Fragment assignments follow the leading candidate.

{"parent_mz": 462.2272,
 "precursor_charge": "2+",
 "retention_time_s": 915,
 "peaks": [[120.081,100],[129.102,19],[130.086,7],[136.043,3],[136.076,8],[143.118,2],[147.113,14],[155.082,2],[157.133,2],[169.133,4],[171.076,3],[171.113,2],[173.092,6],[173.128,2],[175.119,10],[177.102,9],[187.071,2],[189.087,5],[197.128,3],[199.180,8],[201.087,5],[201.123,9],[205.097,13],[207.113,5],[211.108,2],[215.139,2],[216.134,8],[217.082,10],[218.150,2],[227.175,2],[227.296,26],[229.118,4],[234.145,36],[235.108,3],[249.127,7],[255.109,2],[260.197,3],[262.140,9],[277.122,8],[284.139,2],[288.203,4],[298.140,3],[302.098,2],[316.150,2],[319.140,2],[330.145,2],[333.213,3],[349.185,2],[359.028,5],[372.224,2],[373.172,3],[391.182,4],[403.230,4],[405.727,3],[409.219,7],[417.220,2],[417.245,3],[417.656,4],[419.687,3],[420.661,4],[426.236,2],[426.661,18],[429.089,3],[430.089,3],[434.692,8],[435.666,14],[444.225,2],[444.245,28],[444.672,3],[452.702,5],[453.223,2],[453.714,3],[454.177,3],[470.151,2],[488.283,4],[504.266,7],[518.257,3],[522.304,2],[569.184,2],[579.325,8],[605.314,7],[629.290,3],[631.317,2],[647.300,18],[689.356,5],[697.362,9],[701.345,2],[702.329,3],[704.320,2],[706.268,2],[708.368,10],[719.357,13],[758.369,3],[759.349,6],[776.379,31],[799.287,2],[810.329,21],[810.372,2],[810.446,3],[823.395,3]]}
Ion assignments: y1 +K (147.11) | y2 +D (262.14) | y3 +E (391.18) | y4 +L (504.27) | y5 +T (605.31) | y6 +N (719.36) | y7 +G (776.38) | b2 +FG (205.10) | b3 +N (319.14) | y1-H2O (129.10) | y1-NH3 (130.09) | y3-H2O (373.17) | y6-H2O (701.35) | y6-NH3 (702.33) | y7-H2O (758.37) | y7-NH3 (759.35) | a2 (177.10) | precursor-H2O²⁺ (453.22) | precursor-NH3²⁺ (453.71) | F immonium (120.08)
Interpretation: FGNTLEDK
Match probability: 99%
Other contenders: n/a
Formula: C40H62N10O15 | Calculated mass: 922.4396 Da | Matched intensity: 37% | Bond coverage: 7 of 7 | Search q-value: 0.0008 | Protein match: Apolipoprotein C-I (APOC1, P02654) | Position in protein: 40-47 | Species: Homo sapiens | Residues the ladder does not order: none

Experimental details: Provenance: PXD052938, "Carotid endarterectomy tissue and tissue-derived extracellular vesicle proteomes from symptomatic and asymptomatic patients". Material from Homo sapiens was analysed. Enzyme: trypsin. MS instrument: Orbitrap Exploris 480 | fragmentation: HCD.